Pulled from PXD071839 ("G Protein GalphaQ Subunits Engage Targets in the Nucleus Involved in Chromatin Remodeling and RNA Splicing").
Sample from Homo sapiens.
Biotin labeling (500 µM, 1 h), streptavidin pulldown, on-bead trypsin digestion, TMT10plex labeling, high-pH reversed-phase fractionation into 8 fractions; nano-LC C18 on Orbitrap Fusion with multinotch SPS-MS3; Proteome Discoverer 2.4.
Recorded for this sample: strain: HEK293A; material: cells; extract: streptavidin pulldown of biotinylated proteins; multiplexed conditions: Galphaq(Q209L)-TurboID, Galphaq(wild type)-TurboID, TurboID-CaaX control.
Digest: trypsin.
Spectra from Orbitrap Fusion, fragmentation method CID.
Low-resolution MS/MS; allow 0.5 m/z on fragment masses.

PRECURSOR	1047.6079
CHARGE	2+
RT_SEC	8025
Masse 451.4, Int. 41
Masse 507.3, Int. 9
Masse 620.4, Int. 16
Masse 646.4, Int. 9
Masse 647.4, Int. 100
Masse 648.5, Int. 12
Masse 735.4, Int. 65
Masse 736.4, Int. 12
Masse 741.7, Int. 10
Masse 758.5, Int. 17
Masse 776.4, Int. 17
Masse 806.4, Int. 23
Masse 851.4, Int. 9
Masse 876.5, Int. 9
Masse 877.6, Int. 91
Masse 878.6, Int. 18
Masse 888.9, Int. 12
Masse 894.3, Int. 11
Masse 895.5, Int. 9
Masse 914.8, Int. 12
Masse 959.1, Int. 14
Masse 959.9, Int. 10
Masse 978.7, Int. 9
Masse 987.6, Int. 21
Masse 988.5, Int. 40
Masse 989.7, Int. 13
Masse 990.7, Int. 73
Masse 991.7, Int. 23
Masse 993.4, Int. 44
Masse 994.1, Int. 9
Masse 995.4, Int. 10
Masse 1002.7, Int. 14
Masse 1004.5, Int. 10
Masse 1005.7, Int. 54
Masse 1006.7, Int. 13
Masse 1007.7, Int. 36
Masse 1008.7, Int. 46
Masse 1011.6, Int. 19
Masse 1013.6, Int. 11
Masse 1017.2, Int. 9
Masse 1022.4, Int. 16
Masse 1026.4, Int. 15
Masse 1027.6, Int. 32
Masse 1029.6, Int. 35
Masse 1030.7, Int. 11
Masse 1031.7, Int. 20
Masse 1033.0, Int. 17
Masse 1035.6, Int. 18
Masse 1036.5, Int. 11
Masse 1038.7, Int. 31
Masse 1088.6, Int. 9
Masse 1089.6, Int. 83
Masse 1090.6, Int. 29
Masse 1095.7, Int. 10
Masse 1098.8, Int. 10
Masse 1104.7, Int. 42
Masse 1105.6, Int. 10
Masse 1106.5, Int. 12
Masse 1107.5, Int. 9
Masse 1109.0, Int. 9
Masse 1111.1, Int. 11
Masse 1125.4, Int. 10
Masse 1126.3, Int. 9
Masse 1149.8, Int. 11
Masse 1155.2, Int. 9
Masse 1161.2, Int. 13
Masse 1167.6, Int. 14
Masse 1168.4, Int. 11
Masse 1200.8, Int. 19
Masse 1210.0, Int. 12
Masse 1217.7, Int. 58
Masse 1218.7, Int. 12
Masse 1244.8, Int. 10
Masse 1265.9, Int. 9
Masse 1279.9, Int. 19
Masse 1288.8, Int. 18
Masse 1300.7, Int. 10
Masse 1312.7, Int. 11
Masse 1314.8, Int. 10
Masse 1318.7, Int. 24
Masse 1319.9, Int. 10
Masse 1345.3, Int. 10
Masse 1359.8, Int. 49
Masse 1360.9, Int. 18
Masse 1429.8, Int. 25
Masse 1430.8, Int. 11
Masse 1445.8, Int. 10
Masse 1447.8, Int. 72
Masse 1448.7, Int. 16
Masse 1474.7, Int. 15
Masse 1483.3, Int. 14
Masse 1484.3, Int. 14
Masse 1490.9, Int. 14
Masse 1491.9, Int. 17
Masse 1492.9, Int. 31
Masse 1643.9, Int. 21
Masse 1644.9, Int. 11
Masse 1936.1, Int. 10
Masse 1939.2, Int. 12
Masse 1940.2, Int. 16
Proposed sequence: [TMTpro]-AMLDAALVQTEPVK[TMTpro] (very high, 99%)
Modified residues: a TMTpro tag on the N-terminus and a TMTpro tag on K14
Chemical formula: C81[13C]14H162N18[15N]4O27S
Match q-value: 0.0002
From protein: Pleckstrin homology domain-containing family A member 5 (PLEKHA5, Q9HAU0)
Organism: Homo sapiens
Identified fragments:
y1 451.4
y3 647.4
y4 776.4
y5 877.6
y6 1005.7
y7 1104.7
y8 1217.7
y9 1288.8
y10 1359.8
b2 507.3
b3 620.4
b4 735.4
b5 806.4
b7 990.7
b8 1089.6
b10 1318.7
b11 1447.8
b13 1643.9
y4-H2O 758.5
y6-H2O 987.6
y6-NH3 988.5
b10-H2O 1300.7
b11-H2O 1429.8
parent-H2O++ 1038.7
y3 iso1 648.5
b4 iso1 736.4
y5 iso1 878.6
y6-NH3 iso1 989.7
b7 iso1 991.7
y6 iso1 1006.7
b8 iso1 1090.6
y7 iso1 1105.6
y8 iso1 1218.7
b10 iso1 1319.9
y10 iso1 1360.9
b11 iso1 1448.7
b13 iso1 1644.9